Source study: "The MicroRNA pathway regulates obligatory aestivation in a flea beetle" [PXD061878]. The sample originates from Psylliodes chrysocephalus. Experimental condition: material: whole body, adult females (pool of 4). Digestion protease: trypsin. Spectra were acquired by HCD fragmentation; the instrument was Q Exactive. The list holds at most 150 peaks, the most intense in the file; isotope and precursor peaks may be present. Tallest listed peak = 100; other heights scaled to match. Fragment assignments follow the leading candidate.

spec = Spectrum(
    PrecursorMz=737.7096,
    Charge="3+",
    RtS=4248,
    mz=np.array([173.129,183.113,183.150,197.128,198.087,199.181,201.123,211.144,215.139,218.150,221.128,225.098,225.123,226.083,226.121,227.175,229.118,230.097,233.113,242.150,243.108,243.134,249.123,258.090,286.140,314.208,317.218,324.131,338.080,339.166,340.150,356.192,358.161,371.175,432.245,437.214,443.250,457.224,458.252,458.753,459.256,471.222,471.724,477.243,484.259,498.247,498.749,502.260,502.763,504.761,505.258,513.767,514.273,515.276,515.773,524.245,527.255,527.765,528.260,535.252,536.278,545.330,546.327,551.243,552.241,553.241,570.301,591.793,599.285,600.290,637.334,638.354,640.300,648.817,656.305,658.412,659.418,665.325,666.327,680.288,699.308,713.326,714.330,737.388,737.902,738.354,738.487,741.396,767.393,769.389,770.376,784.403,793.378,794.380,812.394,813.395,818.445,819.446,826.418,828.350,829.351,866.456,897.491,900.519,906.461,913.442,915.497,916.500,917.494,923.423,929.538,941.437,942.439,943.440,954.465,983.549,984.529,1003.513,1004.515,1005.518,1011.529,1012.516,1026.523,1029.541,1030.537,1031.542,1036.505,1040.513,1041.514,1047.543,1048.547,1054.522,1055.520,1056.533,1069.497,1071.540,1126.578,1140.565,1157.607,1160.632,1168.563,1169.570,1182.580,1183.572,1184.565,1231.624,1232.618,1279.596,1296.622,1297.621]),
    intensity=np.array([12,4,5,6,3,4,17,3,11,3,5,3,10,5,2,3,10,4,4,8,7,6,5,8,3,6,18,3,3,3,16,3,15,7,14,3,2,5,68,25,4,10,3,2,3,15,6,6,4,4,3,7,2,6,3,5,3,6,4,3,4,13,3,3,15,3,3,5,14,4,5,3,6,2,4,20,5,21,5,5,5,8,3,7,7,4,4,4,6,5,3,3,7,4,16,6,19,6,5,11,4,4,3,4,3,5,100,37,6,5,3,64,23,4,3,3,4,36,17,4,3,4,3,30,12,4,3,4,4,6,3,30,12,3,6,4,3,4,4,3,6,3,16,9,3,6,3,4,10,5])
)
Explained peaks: 199.181: int(LL-CO), 201.123: a2, 215.139: int(EL-CO), 225.123: int(EL-H2O), 227.175: int(LL), 229.118: b2, 230.097: int(PC[Carbamidomethyl]-CO), 242.150: int(LQ), 243.108: int(QN), 243.134: int(EL), 258.090: int(PC[Carbamidomethyl]), 286.140: b3, 317.218: y3, 324.131: int(GEH), 356.192: int(LQN), 371.175: int(PC[Carbamidomethyl]L), 432.245: y4, 437.214: int(GEHL), 458.252: y8^2, 458.753: y8^2 isotope, 459.256: y8^2 2nd isotope, 471.222: b8^2, 471.724: b8^2 isotope, 484.259: int(PC[Carbamidomethyl]LL), 515.276: y9^2, 515.773: y9^2 isotope, 524.245: a5, 527.765: b9^2, 545.330: y5, 552.241: b5, 553.241: b5 isotope, 591.793: b10^2, 599.285: int(PC[Carbamidomethyl]LLN[Deamidated]), 600.290: int(PC[Carbamidomethyl]LLN[Deamidated]) isotope, 637.334: a6, 640.300: b11-NH3^2, 648.817: b11^2, 656.305: int(PC[Carbamidomethyl]LLN[Deamidated]G), 658.412: y6, 659.418: y6 isotope, 665.325: b6, 666.327: b6 isotope, 784.403: a7, 812.394: b7, 813.395: b7 isotope, 818.445: y7, 819.446: y7 isotope, 913.442: a8, 915.497: y8, 916.500: y8 isotope, 923.423: b8-H2O, 941.437: b8, 942.439: b8 isotope, 943.440: b8 2nd isotope, 1012.516: y9-NH3, 1026.523: a9, 1029.541: y9, 1030.537: y9 isotope, 1031.542: y9 2nd isotope, 1036.505: b9-H2O, 1040.513: y18-H2O^2, 1054.522: b9, 1055.520: b9 isotope, 1140.565: y10-NH3, 1157.607: y10, 1182.580: b10, 1279.596: b11-NH3, 1296.622: b11, 1297.621: b11 isotope
Top candidate: IDGEHLFELQNPC[Carbamidomethyl]LLN[Deamidated]GLK
Chance of being right: 99%
Alternatives: none
Modified residues: carbamidomethylation on C13 and deamidation on N16
Error: +1.3 ppm
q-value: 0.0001
Protein match: Uncharacterized protein (PSYICH_LOCUS2959, A0A9P0G473)
Organism: Psylliodes chrysocephalus
Precursor neutral mass: 2210.107 Da